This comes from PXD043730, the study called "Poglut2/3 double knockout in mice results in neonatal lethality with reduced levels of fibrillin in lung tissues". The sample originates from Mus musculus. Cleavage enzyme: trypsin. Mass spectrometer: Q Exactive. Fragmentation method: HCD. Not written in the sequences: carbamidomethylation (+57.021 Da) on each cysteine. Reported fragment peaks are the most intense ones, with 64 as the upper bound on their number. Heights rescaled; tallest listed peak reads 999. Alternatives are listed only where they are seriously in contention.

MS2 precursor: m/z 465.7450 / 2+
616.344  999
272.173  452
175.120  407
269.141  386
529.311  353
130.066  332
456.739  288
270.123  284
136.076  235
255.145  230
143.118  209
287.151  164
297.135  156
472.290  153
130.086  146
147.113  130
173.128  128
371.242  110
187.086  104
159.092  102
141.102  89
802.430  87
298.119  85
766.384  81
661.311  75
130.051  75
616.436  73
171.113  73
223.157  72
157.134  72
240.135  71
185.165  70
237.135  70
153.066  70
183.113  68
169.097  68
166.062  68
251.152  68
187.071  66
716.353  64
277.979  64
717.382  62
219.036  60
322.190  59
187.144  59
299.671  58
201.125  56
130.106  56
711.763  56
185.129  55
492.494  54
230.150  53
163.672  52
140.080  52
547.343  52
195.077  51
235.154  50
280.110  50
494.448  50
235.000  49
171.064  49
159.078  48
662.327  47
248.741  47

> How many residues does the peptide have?
Peptide length = 8 residues.

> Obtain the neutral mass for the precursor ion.
929.475 Da, calculated as (m/z − 1.00728) × 2.

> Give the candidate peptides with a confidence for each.
QWSGTVPR
Estimated confidence: almost certain
Also possible: none

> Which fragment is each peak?
- y1, 175.120
- y2, 272.173
- y3, 371.242
- y4, 472.290
- y5, 529.311
- y6, 616.344
- y7, 802.430
- y2-NH3, 255.145
- y6-H2O²⁺, 299.671
- b2-H2O, 297.135
- b2-NH3, 298.119
- a2, 287.151
- prec-H2O²⁺, 456.739
- int(GT), 159.078
- int(TV-CO), 173.128
- int(TV-H2O), 183.113
- int(TV), 201.125
- imm(W), 159.092